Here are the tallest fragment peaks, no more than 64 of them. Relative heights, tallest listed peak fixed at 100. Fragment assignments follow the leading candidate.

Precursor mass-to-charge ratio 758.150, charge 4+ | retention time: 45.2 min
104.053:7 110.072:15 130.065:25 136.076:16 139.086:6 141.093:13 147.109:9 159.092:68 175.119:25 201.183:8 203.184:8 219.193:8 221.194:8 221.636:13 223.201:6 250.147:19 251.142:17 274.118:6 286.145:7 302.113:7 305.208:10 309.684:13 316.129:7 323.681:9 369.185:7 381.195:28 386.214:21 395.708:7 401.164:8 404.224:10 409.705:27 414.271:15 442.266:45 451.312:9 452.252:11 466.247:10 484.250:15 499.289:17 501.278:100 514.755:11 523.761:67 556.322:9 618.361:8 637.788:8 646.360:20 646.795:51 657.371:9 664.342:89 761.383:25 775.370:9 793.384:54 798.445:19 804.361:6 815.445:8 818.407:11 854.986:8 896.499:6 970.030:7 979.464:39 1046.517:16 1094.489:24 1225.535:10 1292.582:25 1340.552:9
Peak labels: 175.119: y1 +R | 386.214: y3 +PN | 556.322: y5 +GI | 657.371: y6 +T | 815.445: y8 +SA | 798.445: b11²⁺ | 854.986: b12²⁺ +L | 970.030: b14²⁺ +TE | 369.185: y3-NH3 | 896.499: b13-H2O²⁺
Proposed peptides: {"(+304.21)-TK(+304.21)EALGGADSGLTEFESATGIPNR": "good"}
Calculated mass: 3028.5927 Da
Intensity explained: 10%
Cleavages seen: 8 of 23
Precursor neutral mass: 3028.571 Da
Residues the ladder does not order: T1-G11, T13-E14, F15-E16, S17-A18, G20-I21, P22-N23
Looks chimeric with: (+304.21)-HGFDGLDMDWEYPTQR/3 at m/z 757.68, with 404.224: y3 | 501.278: y4 | 646.360: b3 | 664.342: y5 | 793.384: y6 | 818.407: b5 | 979.464: y7 | 1046.517: b7 | 1094.489: y8 | 1225.535: y9 | 1292.582: b9 | 1340.552: y10

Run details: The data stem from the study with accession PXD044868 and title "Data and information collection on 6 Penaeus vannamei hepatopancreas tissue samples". Derived from Penaeus vannamei. The sample: material: hepatopancreas; treatment: white spot syndrome virus infection; time: 12 h post infection. Proteolysis: trypsin. Mass spectrometer used: Q Exactive HF.